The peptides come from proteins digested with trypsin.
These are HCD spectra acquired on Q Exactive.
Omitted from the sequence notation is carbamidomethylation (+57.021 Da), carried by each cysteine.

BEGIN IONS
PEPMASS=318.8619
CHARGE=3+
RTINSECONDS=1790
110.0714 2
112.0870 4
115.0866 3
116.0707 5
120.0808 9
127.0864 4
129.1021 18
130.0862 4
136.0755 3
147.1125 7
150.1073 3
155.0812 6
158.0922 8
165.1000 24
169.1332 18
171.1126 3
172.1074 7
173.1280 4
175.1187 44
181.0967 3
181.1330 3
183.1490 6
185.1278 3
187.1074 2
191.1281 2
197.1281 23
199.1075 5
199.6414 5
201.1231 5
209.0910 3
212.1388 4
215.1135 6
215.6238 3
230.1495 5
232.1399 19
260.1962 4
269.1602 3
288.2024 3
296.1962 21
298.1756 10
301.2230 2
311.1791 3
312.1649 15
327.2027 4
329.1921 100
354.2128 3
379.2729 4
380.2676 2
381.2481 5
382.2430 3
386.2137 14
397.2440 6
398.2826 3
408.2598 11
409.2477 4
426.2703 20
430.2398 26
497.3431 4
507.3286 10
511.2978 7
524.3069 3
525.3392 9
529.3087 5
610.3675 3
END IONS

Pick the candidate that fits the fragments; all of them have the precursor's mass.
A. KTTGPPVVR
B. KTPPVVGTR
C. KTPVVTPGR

The answer is C. Matched b and y ions per candidate: 2 for A, 3 for B and 11 for C.

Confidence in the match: 0.99
Fragment matches: immonium R-NH3 at 112.0870, int(PG-CO) at 127.0864, int(PG) at 155.0812, y1-NH3+ at 158.0922, y3++ at 165.1000, int(PV-CO) at 169.1332, int(TP-CO) at 171.1126, int(VT-CO) at 173.1280, y1+ at 175.1187, int(TP-H2O) at 181.0967, int(PV) at 197.1281, int(TP) at 199.1075, int(VT) at 201.1231, b2-H2O+ at 212.1388, y2-NH3+ at 215.1135, y4++ at 215.6238, b2+ at 230.1495, y2+ at 232.1399, int(PVV) at 296.1962, int(TPV) at 298.1756, y3-NH3+ at 312.1649, b3+ at 327.2027, y3+ at 329.1921, y7-H2O++ at 354.2128, int(TPVV) at 397.2440, b4-H2O+ at 408.2598, b4-NH3+ at 409.2477, b4+ at 426.2703, y4+ at 430.2398, a5+ at 497.3431, b5-H2O+ at 507.3286, y5-H2O+ at 511.2978, b5+ at 525.3392, y5+ at 529.3087, y6-H2O+ at 610.3675